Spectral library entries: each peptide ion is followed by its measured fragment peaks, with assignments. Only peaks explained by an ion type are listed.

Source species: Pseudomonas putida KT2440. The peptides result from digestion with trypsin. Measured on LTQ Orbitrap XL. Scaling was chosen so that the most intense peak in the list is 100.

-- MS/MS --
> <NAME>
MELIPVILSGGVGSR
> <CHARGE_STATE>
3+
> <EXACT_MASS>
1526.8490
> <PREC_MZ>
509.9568
169.134 [7%] <int. PV-CO>
175.118 [19%] <y1>
197.129 [16%] <int. PV>
233.095 [6%] <a2>
261.089 [22%] <b2>
310.211 [7%] <int. IPV>
319.172 [13%] <y3>
374.173 [36%] <b3>
475.261 [14%] <y5>
487.256 [18%] <b4>
532.282 [51%] <y6>
619.314 [100%] <y7>
683.380 [28%] <b6>
732.395 [40%] <y8>
845.482 [6%] <y9>
Conf.: 0.99

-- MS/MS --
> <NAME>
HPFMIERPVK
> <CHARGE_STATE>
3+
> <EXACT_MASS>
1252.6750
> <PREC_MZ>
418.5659
104.053 [2%] <imm M>
110.071 [100%] <imm H>
120.081 [17%] <imm F>
129.102 [14%] <y1-H2O>
130.086 [14%] <y1-NH3>
147.113 [8%] <y1>
217.134 [23%] <int. PF-CO>
235.120 [8%] <b2>
245.129 [16%] <int. PF>
364.179 [4%] <b3-H2O>
382.187 [2%] <b3>
412.564 [5%] <precursor-H2O^3>
558.814 [11%] <y9^2>
628.376 [6%] <y5>
741.460 [7%] <y6>
872.505 [15%] <y7>
1019.564 [6%] <y8>
Conf.: 0.99